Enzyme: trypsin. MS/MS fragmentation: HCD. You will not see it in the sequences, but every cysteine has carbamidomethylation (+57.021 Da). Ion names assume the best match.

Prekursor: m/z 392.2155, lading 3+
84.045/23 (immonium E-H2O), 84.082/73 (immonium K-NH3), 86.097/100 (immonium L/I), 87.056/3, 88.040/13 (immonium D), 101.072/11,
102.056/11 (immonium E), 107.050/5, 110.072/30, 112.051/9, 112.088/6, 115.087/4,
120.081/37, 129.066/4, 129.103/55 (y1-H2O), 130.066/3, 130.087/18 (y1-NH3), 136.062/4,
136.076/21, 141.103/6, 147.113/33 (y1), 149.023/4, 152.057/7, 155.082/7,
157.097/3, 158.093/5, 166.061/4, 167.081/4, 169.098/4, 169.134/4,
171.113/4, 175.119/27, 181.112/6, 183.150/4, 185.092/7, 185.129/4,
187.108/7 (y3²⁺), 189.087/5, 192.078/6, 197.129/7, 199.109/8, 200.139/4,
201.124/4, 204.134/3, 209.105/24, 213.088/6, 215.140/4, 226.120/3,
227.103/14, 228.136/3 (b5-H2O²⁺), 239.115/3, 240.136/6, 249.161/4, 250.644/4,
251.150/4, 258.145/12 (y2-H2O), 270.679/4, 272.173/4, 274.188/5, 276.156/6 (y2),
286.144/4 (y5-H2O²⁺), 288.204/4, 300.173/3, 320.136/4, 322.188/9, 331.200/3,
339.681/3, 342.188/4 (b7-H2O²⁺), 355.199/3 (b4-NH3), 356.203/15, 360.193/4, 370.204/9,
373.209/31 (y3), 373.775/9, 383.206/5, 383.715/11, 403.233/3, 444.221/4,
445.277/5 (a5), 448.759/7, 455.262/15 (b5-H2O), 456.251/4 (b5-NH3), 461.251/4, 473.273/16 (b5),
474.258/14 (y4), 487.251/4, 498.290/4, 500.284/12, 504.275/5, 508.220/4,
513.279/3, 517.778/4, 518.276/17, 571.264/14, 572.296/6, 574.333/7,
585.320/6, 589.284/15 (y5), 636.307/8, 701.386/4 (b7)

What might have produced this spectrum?
#1 KVSGTLDTPEK (very high)

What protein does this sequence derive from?
MKI67 FHA domain-interacting nucleolar phosphoprotein (NIFK, Q9BYG3), residues 216 to 226.

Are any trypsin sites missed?
Missed sites: 1, after K1.

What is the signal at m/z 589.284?
It is y5 at m/z 589.284: the last 5 residues (DTPEK), charge 1+.